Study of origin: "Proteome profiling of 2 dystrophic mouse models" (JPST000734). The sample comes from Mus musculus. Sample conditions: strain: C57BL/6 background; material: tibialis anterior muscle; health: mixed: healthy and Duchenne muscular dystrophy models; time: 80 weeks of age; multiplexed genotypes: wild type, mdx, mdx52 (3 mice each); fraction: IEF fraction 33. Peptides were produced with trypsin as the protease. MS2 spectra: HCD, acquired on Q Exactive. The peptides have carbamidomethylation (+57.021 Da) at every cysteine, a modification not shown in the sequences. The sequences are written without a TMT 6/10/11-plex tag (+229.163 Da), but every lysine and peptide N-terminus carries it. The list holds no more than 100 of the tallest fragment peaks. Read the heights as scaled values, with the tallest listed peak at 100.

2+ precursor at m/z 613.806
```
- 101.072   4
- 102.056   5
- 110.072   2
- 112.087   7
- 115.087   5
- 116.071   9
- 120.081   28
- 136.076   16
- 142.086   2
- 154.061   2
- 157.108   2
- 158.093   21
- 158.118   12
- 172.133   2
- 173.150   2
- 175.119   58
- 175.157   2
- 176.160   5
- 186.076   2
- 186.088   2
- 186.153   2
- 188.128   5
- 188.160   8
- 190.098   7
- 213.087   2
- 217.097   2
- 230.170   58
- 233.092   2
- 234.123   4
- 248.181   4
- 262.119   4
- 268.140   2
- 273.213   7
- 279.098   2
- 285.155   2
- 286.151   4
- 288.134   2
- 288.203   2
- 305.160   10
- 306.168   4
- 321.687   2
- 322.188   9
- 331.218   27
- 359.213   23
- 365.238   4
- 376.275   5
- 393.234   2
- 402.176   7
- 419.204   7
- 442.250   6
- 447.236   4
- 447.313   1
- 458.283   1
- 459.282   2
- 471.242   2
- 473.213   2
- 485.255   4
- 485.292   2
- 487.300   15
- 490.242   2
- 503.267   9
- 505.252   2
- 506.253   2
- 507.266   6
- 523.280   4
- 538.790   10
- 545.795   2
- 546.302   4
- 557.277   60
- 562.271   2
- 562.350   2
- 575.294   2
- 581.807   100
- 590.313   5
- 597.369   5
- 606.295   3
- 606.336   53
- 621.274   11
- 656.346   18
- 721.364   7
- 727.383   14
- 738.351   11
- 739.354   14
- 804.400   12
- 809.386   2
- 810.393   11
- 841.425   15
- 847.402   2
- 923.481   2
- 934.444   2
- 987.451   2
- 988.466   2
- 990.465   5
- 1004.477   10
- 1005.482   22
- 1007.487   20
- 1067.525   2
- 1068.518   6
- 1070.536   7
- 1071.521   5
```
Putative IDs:
- EM[+15.9949]DVANFR [0.99]
Molecular formula: C49[13C]4H84N13[15N]O17S | Theoretical neutral mass: 1225.5964 Da | Share of listed intensity explained: 61% | Bonds covered: 6 of 7 | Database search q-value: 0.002 | Taxon: Mus musculus
Assigned peaks: 102.056 -> immonium E; 112.087 -> immonium R-NH3; 120.081 -> immonium F; 157.108 -> y1-H2O; 158.093 -> y1-NH3; 175.119 -> y1; 230.170 -> cleaved tag; 285.155 -> internal VAN; 305.160 -> y2-NH3; 322.188 -> y2; 331.218 -> a1; 359.213 -> b1; 419.204 -> y3-NH3; 442.250 -> b2-CH4SO; 490.242 -> y4-NH3; 506.253 -> b2; 507.266 -> y4; 557.277 -> b3-CH4SO; 581.807 -> prec-CH4SO 2+; 606.336 -> y5; 621.274 -> b3; 656.346 -> b4-CH4SO; 721.364 -> y6; 727.383 -> b5-CH4SO; 804.400 -> y7-CH4SO; 841.425 -> b6-CH4SO